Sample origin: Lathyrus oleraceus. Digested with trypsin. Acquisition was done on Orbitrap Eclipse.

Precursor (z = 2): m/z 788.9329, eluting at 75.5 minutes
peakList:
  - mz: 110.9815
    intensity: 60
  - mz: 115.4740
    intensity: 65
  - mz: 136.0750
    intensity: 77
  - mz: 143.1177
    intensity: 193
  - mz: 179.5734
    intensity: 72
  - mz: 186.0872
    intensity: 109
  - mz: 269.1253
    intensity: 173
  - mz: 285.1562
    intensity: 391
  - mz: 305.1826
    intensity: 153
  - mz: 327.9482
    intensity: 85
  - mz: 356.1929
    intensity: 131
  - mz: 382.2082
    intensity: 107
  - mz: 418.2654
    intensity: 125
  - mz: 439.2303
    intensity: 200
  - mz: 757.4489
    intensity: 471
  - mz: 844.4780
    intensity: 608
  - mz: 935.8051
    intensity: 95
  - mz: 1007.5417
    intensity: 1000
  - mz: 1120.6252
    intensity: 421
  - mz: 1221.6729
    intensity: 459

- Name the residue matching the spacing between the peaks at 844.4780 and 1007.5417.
  The match is tyrosine (Y): gap 163.0637, residue mass 163.0633.

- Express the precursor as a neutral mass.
  1575.851 Da. Working: subtract the proton mass 1.00728 from the m/z, then multiply by 2.

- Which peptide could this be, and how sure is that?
  AVNATLYSPELLASK, near certain, 99%

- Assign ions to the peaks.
  y3: 305.18
y4: 418.27
y7: 757.45
y8: 844.48
y9: 1007.54
y10: 1120.63
y11: 1221.67
b3: 285.16
b4: 356.19
b5-H2O: 439.23
a2: 143.12
int NA: 186.09
imm Y: 136.08

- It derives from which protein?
  Protein ACTIVITY OF BC1 COMPLEX KINASE 3 (KIW84_034991, A0A9D4Y2G7, Pisum sativum), residues 83 to 97.